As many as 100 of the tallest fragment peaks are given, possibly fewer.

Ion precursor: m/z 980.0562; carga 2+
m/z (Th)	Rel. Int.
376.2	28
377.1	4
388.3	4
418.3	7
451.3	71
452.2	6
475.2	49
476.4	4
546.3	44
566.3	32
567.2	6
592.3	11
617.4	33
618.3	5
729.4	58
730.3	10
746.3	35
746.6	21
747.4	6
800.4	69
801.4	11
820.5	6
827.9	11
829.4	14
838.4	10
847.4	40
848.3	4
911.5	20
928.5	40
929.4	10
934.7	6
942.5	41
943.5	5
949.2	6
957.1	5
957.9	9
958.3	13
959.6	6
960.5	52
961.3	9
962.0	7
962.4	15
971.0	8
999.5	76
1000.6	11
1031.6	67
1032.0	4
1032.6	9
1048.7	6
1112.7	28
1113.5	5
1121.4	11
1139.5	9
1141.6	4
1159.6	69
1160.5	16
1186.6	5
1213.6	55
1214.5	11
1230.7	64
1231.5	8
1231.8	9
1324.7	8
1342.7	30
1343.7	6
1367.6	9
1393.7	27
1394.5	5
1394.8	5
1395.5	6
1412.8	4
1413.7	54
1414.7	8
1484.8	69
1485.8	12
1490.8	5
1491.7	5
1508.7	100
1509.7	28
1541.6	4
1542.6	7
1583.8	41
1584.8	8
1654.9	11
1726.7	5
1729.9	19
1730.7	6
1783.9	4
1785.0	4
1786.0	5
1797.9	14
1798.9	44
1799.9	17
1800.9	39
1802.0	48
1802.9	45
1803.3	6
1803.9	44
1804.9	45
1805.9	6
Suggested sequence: (tmtpro)-AVAAETLAQAYDK(tmtpro) [99%]
Modified residues: a TMTpro tag on the N-terminus and a TMTpro tag on K13
Error: +0.4 ppm
Backbone bonds with an ion: 12 of 12
Precursor neutral mass: 1958.098 Da
Residues whose order the peaks leave open: none
Peaks accounted for:
m/z 376.2: b1
m/z 377.1: b1 13C
m/z 451.3: y1
m/z 452.2: y1 13C
m/z 475.2: b2
m/z 476.4: b2 13C
m/z 546.3: b3
m/z 566.3: y2
m/z 567.2: y2 13C
m/z 617.4: b4
m/z 618.3: b4 13C
m/z 729.4: y3
m/z 730.3: y3 13C
m/z 746.3: b5
m/z 800.4: y4
m/z 801.4: y4 13C
m/z 829.4: b6-H2O
m/z 847.4: b6
m/z 848.3: b6 13C
m/z 911.5: y5-NH3
m/z 928.5: y5
m/z 929.4: y5 13C
m/z 942.5: b7-H2O
m/z 960.5: b7
m/z 961.3: b7 13C
m/z 971.0: precursor-H2O++
m/z 999.5: y6
m/z 1000.6: y6 13C
m/z 1031.6: b8
m/z 1112.7: y7
m/z 1113.5: y7 13C
m/z 1141.6: b9-H2O
m/z 1159.6: b9
m/z 1160.5: b9 13C
m/z 1213.6: y8
m/z 1214.5: y8 13C
m/z 1230.7: b10
m/z 1324.7: y9-H2O
m/z 1342.7: y9
m/z 1343.7: y9 13C
m/z 1393.7: b11
m/z 1413.7: y10
m/z 1414.7: y10 13C
m/z 1484.8: y11
m/z 1485.8: y11 13C
m/z 1490.8: b12-H2O
m/z 1508.7: b12
m/z 1509.7: b12 13C
m/z 1583.8: y12
m/z 1584.8: y12 13C

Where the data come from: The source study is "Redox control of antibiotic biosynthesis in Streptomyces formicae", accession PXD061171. The sample is from Streptomyces formicae. Experimental condition: material: whole-cell biomass; medium: SFM agar; time: 5 days growth. enzyme=trypsin. MS instrument: Orbitrap Eclipse | fragmentation: CID. Fragment m/z values are accurate only to about 0.5.